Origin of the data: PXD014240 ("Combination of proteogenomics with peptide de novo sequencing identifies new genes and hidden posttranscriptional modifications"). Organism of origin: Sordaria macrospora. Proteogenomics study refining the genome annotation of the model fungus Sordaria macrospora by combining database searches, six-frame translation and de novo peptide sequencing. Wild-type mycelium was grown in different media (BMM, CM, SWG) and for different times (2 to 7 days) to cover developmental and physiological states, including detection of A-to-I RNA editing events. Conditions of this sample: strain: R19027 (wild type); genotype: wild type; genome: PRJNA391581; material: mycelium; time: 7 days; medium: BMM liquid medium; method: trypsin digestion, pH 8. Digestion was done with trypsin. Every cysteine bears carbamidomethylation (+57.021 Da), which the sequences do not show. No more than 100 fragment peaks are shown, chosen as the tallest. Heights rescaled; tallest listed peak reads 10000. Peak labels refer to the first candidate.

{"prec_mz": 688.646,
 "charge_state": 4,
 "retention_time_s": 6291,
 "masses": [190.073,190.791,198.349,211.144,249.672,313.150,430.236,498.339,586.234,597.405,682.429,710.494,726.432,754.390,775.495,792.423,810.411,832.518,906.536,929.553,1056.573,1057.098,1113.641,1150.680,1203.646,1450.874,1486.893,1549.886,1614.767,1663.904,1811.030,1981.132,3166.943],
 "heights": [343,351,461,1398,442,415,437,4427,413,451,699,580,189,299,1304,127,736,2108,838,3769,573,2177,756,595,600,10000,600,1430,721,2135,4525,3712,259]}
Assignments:
mz,ion
498.34,y4
249.67,y4++
597.41,y5
710.49,y6
682.43,y12++
1450.87,y13
1811.03,y16
1981.13,y18
430.24,b5
810.41,b9-H2O
792.42,b16-H2O++
211.14,internal-PI
Candidate: AVTGTPIMGLFNVSGRPLTELVPLIR
Confidence: 90%
Runners-up: none
Molecular formula: C125H211N33O34S
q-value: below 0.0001
Protein: Alpha-galactosidase (SMACR_05810, A0A8S8ZLT1)
Species: Sordaria macrospora
Precursor neutral mass: 2750.555 Da
Order taken from the database: A1-T5, P6-M8, G9-L10, F11-V13, G15-E20, P23-R26